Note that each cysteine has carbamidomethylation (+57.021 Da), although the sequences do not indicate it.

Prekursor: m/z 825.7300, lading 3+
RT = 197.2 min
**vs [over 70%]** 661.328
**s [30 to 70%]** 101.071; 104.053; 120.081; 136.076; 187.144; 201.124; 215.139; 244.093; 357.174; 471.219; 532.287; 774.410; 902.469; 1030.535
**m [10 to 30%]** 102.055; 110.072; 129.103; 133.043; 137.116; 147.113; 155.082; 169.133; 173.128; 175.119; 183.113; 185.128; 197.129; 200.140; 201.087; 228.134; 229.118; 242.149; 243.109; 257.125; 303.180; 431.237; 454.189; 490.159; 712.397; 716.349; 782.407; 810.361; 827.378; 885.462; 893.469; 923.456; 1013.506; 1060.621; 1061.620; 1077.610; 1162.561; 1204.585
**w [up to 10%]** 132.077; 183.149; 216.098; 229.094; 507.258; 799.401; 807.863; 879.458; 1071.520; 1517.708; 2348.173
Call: INNEIDQLMNQMQQIETQQR at M+1
Match confidence: 0.75
Next best: INNEIDQLMN(deam)QMQQIETQQR (prob. 0.10)
What each peak is for the first candidate:
m/z 175.119: y1+ +R
m/z 303.180: y2+ +Q
m/z 431.237: y3+ +Q
m/z 532.287: y4+ +T
m/z 661.328: y5+ +E
m/z 774.410: y6+ +I
m/z 902.469: y7+ +Q
m/z 1030.535: y8+ +Q
m/z 228.134: b2+ +IN
m/z 471.219: b4+ +NE
m/z 1071.520: b9+
m/z 1013.506: y8-NH3+
m/z 507.258: y8-NH3++
m/z 1517.708: y12-NH3+
m/z 454.189: b4-NH3+
m/z 810.361: b7-NH3+
m/z 923.456: b8-NH3+
m/z 200.140: a2+
m/z 201.124: internal-ID-CO
m/z 216.098: internal-NE-CO
m/z 229.094: internal-NN
m/z 229.118: internal-ID
m/z 242.149: internal-QL
m/z 243.109: internal-NQ
m/z 244.093: internal-NE
m/z 257.125: internal-QQ
m/z 357.174: internal-NEI
m/z 101.071: immonium Q
m/z 102.055: immonium E
m/z 104.053: immonium M

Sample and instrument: The analysed material came from Homo sapiens. Recorded for this sample: material: formalin-fixed paraffin-embedded tumor tissue; clinical group: diffuse large B-cell lymphoma; mixed: patient tumor and super-SILAC cell line standard; extract: tryptic peptides, strong anion exchange fractionation. Cleaved with trypsin. Spectra were acquired by HCD fragmentation.